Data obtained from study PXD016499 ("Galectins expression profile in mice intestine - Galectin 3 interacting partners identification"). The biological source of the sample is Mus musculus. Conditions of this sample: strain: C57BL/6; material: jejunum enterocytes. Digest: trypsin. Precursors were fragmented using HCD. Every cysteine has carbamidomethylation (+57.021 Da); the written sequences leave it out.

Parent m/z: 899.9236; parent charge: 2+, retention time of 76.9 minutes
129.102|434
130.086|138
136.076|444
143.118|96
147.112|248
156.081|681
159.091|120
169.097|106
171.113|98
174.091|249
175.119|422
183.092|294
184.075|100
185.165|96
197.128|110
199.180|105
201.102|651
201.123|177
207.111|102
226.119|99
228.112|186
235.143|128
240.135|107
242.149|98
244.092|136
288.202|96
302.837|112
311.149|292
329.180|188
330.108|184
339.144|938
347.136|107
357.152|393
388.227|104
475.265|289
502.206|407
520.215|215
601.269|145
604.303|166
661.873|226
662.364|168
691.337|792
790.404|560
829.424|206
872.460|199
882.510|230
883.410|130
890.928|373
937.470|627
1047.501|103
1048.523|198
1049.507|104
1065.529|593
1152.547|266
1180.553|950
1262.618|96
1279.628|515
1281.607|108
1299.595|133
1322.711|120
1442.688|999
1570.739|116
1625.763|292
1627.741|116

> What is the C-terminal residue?
Arginine, symbol R.

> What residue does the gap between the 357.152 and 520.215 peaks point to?
The observed gap, 163.063, agrees with the residue mass of tyrosine (Y), 163.063.

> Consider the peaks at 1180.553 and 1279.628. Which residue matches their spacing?
Gap: 99.075 | Match: valine (V) | Residue mass: 99.068

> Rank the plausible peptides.
(ac)-WQYVDQFVSESGGVR (0.85)

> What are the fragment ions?
175.119 = y1 +R; 388.227 = y4 +GGV; 475.265 = y5 +S; 604.303 = y6 +E; 691.337 = y7 +S; 790.404 = y8 +V; 937.470 = y9 +F; 1065.529 = y10 +Q; 1180.553 = y11 +D; 1279.628 = y12 +V; 1442.688 = y13 +Y; 1570.739 = y14 +Q; 357.152 = b2 +(ac)-WQ; 520.215 = b3 +Y; 1047.501 = y10-H2O; 1262.618 = y12-NH3; 339.144 = b2-H2O; 502.206 = b3-H2O; 601.269 = b4-H2O; 201.102 = a1; 890.928 = precursor-H2O++; 244.092 = int DQ; 136.076 = immonium Y; 159.091 = immonium W

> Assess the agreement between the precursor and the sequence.
Theory gives m/z 899.9234; the error is then +0.2 ppm.

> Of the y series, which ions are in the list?
y1, y4, y5, y6, y7, y8, y9, y10, y11, y12, y13 and y14.